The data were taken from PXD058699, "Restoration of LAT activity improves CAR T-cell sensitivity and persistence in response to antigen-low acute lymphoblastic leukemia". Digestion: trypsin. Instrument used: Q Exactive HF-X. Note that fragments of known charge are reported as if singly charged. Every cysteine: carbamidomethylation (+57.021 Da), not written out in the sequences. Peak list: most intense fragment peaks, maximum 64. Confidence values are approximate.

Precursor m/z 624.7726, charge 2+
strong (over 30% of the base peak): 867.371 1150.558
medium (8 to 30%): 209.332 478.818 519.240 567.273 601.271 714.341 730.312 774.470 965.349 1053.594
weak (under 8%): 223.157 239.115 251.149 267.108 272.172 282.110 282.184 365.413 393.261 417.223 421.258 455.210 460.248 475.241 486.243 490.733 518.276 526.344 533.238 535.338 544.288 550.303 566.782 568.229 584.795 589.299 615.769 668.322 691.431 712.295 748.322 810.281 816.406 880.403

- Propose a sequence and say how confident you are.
  LGIHEDS[+79.9663]QNR
Reliability: 99%
Could also be: none

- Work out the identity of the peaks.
  y7-H3PO4+ at 867.371; y6-H3PO4+ at 730.312; y7+ at 965.349; y5-H3PO4+ at 601.271; y9-H3PO4++ at 519.240; b4+ at 421.258; a4+ at 393.261; y6-H2O+ at 810.281; y8-H3PO4++ at 490.733; y4-H3PO4+ at 486.243; y9++ at 568.229; y3+ at 417.223; b5+ at 550.303; p-H2O++ at 615.769

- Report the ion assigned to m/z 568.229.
  The peak at m/z 568.229 is assigned to y9++, which represents the last 9 residues (GIHEDSQNR), charge 2+.